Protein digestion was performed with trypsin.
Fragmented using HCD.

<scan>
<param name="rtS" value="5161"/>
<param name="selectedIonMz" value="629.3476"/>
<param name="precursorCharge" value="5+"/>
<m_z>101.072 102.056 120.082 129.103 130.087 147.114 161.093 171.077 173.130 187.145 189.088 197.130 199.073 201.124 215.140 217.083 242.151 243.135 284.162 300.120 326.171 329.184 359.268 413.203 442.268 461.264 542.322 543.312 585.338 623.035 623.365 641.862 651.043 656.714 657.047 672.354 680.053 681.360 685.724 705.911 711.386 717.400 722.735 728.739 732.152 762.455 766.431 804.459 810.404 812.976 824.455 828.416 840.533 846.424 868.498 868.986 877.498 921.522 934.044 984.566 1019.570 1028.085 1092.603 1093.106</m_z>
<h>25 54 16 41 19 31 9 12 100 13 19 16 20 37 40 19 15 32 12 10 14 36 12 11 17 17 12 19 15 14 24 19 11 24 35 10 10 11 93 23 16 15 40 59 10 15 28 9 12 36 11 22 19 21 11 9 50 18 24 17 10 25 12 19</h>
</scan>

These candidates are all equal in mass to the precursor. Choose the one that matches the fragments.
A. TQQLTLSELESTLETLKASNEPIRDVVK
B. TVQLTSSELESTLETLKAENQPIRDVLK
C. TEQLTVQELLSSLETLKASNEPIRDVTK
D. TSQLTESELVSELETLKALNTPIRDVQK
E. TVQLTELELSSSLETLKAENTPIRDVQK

TVQLTSSELESTLETLKAENQPIRDVLK, listed as B. b and y ions with a match: 2 for A, 24 for B, 3 for C, 6 for D and 7 for E.

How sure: 99%
Ions assigned: 101.072 [imm Q] | 102.056 [imm E] | 129.103 [y1-18] | 130.087 [y1-17] | 147.114 [y1] | 161.093 [internal TS-28] | 171.077 [internal TS-18] | 173.130 [a2] | 187.145 [internal LT-28] | 189.088 [internal TS] | 197.130 [internal LT-18] | 199.073 [internal SE-18] | 201.124 [b2] | 215.140 [internal LT] | 217.083 [internal SE] | 242.151 [internal QL] | 243.135 [internal EL] | 329.184 [b3] | 359.268 [y3] | 442.268 [b4] | 542.322 [y14^3] | 543.312 [b5] | 585.338 [y15^3] | 623.035 [y16^3] | 623.365 [y16^3+i] | 641.862 [y11^2] | 656.714 [y17^3] | 657.047 [y17^3+i] | 685.724 [y18^3] | 705.911 [y12^2] | 728.739 [y19^3] | 762.455 [y13^2] | 766.431 [y20^3] | 804.459 [y14-17^2] | 812.976 [y14^2] | 828.416 [b8-18] | 840.533 [y7] | 846.424 [b8] | 868.498 [y15-18^2] | 868.986 [y15-17^2] | 877.498 [y15^2] | 934.044 [y16^2] | 984.566 [y17^2] | 1019.570 [y18-17^2] | 1028.085 [y18^2] | 1092.603 [y19^2] | 1093.106 [y19^2+i]